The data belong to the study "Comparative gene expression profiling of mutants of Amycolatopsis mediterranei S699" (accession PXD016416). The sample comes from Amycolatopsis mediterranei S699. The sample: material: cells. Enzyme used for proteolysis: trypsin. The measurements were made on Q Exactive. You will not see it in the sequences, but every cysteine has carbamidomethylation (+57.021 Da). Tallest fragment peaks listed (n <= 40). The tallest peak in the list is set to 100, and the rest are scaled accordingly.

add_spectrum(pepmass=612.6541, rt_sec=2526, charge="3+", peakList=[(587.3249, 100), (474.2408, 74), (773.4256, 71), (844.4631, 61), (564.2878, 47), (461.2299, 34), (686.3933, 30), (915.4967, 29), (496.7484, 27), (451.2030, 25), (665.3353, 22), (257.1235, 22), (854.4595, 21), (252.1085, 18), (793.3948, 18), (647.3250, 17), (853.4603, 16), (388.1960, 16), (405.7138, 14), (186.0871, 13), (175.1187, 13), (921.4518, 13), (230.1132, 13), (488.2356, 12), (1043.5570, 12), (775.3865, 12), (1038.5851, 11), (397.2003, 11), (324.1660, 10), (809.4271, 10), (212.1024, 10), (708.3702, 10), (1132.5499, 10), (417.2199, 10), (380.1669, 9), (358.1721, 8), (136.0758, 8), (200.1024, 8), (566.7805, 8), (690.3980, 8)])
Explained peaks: [(587.3249, "y5"), (474.2408, "y4"), (773.4256, "y7"), (844.4631, "y8"), (564.2878, "b5"), (461.2299, "b8²⁺"), (686.3933, "y6"), (915.4967, "y9"), (496.7484, "b9²⁺"), (451.2030, "b4"), (665.3353, "b6"), (257.1235, "int. QQ"), (252.1085, "b2"), (793.3948, "b7"), (647.3250, "b6-H2O"), (388.1960, "b7-H2O²⁺"), (175.1187, "y1"), (921.4518, "b8"), (230.1132, "int. TQ"), (488.2356, "b9-NH3²⁺"), (1043.5570, "y10"), (775.3865, "b7-H2O"), (397.2003, "b7²⁺"), (324.1660, "b6-H2O²⁺"), (212.1024, "int. TQ-H2O"), (1132.5499, "b11-H2O"), (417.2199, "y3"), (380.1669, "b3"), (358.1721, "int. TQQ"), (200.1024, "int. QA"), (566.7805, "b11-H2O²⁺")]
Matches:
  NHQALTQQAASVIGNQR, probability 0.99
Mods: none; Formula: C75H126N28O26; Precursor error: +0.4 ppm; Matched intensity: 87%; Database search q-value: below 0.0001; Source protein: Phage shock protein A (RAM_32210, A0A9R0P280); Location: 40-56; Taxon: Amycolatopsis mediterranei; Neutral mass: 1834.940 Da; Residues the ladder does not order: N1-H2, N15-Q16